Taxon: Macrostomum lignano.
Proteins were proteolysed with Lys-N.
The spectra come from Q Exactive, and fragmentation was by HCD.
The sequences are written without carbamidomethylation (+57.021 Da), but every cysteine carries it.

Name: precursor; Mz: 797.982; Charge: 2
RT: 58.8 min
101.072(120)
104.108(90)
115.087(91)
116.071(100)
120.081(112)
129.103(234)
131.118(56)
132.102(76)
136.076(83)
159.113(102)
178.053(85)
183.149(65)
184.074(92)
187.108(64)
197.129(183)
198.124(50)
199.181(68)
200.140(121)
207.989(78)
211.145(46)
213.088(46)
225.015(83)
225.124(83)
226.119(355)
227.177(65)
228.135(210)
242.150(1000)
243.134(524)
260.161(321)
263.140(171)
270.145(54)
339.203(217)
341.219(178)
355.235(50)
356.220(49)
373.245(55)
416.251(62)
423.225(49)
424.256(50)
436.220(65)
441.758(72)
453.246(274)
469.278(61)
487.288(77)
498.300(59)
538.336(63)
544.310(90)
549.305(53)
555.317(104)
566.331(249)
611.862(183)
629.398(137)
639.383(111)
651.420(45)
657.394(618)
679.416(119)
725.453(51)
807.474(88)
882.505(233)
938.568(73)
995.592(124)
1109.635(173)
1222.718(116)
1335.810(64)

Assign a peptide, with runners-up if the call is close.
KSSIAGLPQINLLQL (very high, 99%)

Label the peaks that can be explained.
242.150,y2-H2O+
657.394,b7+
243.134,y2-NH3+
260.161,y2+
453.246,PQIN internal
566.331,PQINL internal
882.505,b9+
339.203,LPQ internal
611.862,b12++
341.219,INL internal
1109.635,b11+
629.398,a7+
995.592,b10+
101.072,imm. Q
679.416,PQINLL internal
1222.718,b12+
639.383,b7-H2O+
555.317,b11++
544.310,b6+
487.288,b5+
132.102,y1+
938.568,y8+
441.758,b9++
1335.810,b13+
416.251,b4+
469.278,b5-H2O+
498.300,b10++
373.245,y3+
355.235,y3-H2O+
198.124,b2-H2O+
356.220,y3-NH3+

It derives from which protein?
C2H2-type domain-containing protein (BOX15_Mlig024840g1, A0A267GWZ9), residues 108 to 122; number of other genes with the same peptide: 2.

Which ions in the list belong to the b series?
b4, b5, b6, b7, b9, b10, b11, b12 and b13.

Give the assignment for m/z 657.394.
That's b7+ at m/z 657.394, in other words the first 7 residues (KSSIAGL), charge 1+.